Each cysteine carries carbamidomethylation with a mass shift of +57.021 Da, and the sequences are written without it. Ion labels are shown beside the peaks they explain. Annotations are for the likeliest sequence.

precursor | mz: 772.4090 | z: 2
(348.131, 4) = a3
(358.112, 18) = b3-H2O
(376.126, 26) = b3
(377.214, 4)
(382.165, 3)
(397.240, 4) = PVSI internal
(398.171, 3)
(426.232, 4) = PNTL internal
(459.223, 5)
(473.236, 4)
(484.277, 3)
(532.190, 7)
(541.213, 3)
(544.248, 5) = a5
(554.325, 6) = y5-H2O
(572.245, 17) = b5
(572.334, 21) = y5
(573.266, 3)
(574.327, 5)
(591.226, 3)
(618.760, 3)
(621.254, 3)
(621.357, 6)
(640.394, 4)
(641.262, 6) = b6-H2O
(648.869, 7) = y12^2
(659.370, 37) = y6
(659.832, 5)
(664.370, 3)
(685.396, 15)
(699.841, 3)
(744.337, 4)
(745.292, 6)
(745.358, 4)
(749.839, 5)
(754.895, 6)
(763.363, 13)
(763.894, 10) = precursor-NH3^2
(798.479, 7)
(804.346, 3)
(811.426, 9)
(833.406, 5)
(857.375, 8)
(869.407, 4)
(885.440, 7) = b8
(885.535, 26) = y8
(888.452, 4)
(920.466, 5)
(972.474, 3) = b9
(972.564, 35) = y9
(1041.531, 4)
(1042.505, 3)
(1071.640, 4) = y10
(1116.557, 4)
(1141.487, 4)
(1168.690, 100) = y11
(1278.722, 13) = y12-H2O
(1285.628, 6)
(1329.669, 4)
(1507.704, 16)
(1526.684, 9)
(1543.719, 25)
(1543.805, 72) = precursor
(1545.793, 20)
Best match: CSQPVSILSPNTLK, probability 99%
Mods: only the fixed ones
Elemental formula: C66H114N18O22S
Mass error: -2.7 ppm
Share of listed intensity explained: 62%
Organism: Mus musculus
Residues the ladder does not order: C1-S2, P10-K14

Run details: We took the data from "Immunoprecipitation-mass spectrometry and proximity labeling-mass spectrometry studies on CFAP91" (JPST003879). The sample analysed here came from Mus musculus. Recorded for this sample: method: nanoLC-MS/MS, timsTOF Pro. Digested with trypsin.